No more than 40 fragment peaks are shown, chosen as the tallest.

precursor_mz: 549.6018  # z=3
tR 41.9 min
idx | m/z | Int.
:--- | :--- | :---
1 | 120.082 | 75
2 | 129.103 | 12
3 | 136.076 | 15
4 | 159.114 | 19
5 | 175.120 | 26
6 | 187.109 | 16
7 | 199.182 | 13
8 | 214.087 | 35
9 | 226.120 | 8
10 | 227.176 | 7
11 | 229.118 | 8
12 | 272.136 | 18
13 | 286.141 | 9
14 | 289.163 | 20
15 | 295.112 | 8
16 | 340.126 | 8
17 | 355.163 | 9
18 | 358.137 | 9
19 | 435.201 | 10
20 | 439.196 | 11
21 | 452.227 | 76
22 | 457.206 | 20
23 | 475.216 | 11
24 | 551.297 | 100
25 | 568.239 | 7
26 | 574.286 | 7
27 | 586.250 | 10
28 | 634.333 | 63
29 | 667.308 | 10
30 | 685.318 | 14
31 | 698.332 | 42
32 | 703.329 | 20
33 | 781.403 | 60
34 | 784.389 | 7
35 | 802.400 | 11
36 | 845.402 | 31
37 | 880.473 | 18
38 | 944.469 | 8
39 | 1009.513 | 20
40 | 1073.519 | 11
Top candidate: VSGSSGVEVFM[+15.9949]VYNR [high, 99%]
Modifications: oxidation on M11 | Molecular formula: C71H111N19O24S | Calculated monoisotopic mass: 1645.7770 Da | Mass error: +4.0 ppm | Matched intensity: 85% | Bonds covered: 10 of 14 | Source protein: Protein-arginine deiminase type-1 (PADI1, Q9ULC6) | Position in protein: 42-56 | Protein's organism: Homo sapiens | Residues the ladder does not order: V1-S2, G3-G6
Labelled peaks: 120.082: immonium F, 136.076: immonium Y, 159.114: a2, 175.120: y1, 187.109: b2, 226.120: b3-H2O, 229.118: int VE, 272.136: y2-NH3, 286.141: int GVE, 289.163: y2, 295.112: int FM[+15.9949], 435.201: y3-NH3, 452.227: y3, 457.206: b6-H2O, 475.216: b6, 551.297: y4, 574.286: b7, 634.333: y5-CH4SO, 685.318: b8-H2O, 698.332: y5, 703.329: b8, 781.403: y6-CH4SO, 784.389: b9-H2O, 802.400: b9, 845.402: y6, 880.473: y7-CH4SO, 944.469: y7, 1009.513: y8-CH4SO, 1073.519: y8

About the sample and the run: Taxon: Homo sapiens. Proteins were subjected to digestion with trypsin. Frag. method: HCD.